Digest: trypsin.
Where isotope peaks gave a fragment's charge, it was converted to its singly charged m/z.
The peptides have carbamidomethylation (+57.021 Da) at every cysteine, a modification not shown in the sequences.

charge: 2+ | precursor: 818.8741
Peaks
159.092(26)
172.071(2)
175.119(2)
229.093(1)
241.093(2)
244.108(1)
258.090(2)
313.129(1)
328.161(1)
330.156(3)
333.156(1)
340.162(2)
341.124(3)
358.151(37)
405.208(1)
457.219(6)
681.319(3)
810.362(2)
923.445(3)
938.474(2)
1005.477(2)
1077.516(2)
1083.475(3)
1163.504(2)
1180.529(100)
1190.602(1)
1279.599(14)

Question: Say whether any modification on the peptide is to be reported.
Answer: No, there is none to report.

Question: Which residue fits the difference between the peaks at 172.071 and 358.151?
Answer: The gap comes to 186.080. The residue that fits is tryptophan (W), residue mass 186.079.

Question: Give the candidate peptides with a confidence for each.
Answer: NGWVPCLEFETER
Reliability: confident

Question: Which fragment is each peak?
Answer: {"1180.53": "y9", "358.15": "b3", "159.09": "immonium W", "1279.60": "y10", "457.22": "b4", "923.45": "y7", "1083.48": "y8", "341.12": "b3-NH3", "681.32": "y5", "330.16": "a3", "810.36": "y6", "172.07": "b2", "175.12": "y1", "258.09": "internal PC", "1163.50": "y9-NH3", "244.11": "internal GW", "405.21": "y3"}

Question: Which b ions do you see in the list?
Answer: b2, b3 and b4.

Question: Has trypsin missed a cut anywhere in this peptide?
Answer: None present.

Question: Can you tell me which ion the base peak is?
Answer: mz=1180.529; ion=y9; description=the last 9 residues (PCLEFETER), charge 1+